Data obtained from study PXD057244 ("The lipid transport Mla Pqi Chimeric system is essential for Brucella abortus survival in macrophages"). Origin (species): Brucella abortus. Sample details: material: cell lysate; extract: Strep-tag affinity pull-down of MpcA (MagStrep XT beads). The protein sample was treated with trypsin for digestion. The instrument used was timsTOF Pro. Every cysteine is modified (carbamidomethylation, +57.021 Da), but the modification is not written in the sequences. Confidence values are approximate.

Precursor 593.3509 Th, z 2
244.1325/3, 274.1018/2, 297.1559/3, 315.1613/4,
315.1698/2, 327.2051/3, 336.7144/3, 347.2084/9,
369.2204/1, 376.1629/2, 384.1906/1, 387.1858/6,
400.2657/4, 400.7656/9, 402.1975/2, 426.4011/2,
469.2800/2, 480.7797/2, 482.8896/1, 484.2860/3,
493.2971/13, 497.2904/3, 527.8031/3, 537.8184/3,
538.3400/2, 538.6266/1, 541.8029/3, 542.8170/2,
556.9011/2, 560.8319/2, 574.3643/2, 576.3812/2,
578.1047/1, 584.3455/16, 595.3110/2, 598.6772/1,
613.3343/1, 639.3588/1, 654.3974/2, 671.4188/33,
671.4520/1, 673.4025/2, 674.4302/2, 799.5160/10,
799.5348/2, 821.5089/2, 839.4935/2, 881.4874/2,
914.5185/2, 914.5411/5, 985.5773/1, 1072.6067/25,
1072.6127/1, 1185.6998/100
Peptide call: LSADKPKVATR 0.99
Cleavages seen: 7 of 10
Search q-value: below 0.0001
From protein: Transketolase (tkt, Q57BF3)
Protein positions: 345-355
Protein's organism: Brucella abortus
Order taken from the database: K7-V8, A9-R11
Assignments: internal SAD = 274.10, y6-H2O++ = 327.21, y3 = 347.21, b4 = 387.19, y7++ = 400.27, internal SADK = 402.20, internal DKPK = 469.28, y9-H2O++ = 484.29, y9++ = 493.30, b10-H2O++ = 497.29, y10-H2O++ = 527.80, y5 = 574.36, parent-H2O++ = 584.35, b6-NH3 = 595.31, y6-NH3 = 654.40, y6 = 671.42, y7 = 799.52, b8 = 839.49, y8 = 914.54, y9 = 985.58, y10 = 1072.61, parent = 1185.70